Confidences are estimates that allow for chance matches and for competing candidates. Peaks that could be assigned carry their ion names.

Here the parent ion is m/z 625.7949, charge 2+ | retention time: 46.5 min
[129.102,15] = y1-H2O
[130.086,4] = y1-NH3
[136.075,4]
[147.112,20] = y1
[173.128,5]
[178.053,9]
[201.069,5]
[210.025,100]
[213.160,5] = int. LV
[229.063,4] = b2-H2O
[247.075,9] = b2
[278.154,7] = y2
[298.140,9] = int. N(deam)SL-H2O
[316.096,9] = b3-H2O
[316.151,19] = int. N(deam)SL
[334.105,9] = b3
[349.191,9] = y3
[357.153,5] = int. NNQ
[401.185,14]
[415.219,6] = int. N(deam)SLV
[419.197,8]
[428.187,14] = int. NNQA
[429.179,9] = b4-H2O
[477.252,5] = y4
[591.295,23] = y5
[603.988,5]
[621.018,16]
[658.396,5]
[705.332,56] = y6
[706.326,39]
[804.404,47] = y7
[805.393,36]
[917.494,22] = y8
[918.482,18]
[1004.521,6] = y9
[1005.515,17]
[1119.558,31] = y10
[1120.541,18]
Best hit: MN(deam)SLVNNQAMK
Estimated probability: 99%
Not ruled out: none
PTMs: deamidation on N2
Theoretical neutral mass: 1249.5795 Da
Precursor error: -3.4 ppm
Matched intensity: 53%
Cleavages seen: 10 of 10
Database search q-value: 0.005
Measured neutral mass: 1249.575 Da

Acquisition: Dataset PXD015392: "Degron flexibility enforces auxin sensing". Organism(s): Arabidopsis thaliana. For digestion, trypsin was used. The instrument was Q Exactive Plus.